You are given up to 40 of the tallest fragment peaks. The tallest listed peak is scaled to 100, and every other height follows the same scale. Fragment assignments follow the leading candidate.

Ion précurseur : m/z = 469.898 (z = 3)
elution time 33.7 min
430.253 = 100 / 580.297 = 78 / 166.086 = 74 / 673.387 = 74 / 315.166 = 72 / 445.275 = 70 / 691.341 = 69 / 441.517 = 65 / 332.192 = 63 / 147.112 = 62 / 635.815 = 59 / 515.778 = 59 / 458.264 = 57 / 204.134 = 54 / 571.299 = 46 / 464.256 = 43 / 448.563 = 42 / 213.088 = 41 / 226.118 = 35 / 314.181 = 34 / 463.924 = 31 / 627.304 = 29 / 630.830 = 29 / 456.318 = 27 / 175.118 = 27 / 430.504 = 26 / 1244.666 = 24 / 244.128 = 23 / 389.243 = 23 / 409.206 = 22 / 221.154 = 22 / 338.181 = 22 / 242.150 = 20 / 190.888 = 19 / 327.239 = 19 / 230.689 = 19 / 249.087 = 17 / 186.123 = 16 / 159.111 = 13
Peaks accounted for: y1 +K = 147.112, y2 +G = 204.134, y3 +Q = 332.192, y4 +I = 445.275, y6 +DL = 673.387, y8(2+) +NK = 458.264, y9(2+) +D = 515.778, y10(2+) +E = 580.297, y11(2+) +T = 630.830, b2 +M(ox)T = 249.087, y2-H2O = 186.123, y3-H2O = 314.181, y3-NH3 = 315.166, y10-H2O(2+) = 571.299, prec-CH4SO(3+) = 448.563, internal IQ = 242.150, internal KD = 244.128
Peptide candidates:
#1 M(ox)TEDNKDLIQGK, almost certain, 99%
Molecular formula: C57H98N16O23S
Monoisotopic mass: 1406.6711 Da
Intensity explained: 50%
Bond coverage: 9 of 11
Organism: Homo sapiens
Termini: one end was not made by the enzyme

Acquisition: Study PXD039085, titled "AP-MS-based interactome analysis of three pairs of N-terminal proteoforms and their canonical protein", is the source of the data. Sample source (organism): Homo sapiens. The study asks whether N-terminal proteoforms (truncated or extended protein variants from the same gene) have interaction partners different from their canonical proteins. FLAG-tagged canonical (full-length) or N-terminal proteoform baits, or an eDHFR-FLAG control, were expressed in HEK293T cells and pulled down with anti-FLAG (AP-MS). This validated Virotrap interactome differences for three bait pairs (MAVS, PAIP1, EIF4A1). Recorded for this sample: strain: HEK293T; material: cells (anti-FLAG pull-down from lysate); treatment: bait PAIP1-FLAG canonical (full-length). The sample was digested using trypsin. Recorded with HCD fragmentation (instrument: Q Exactive HF).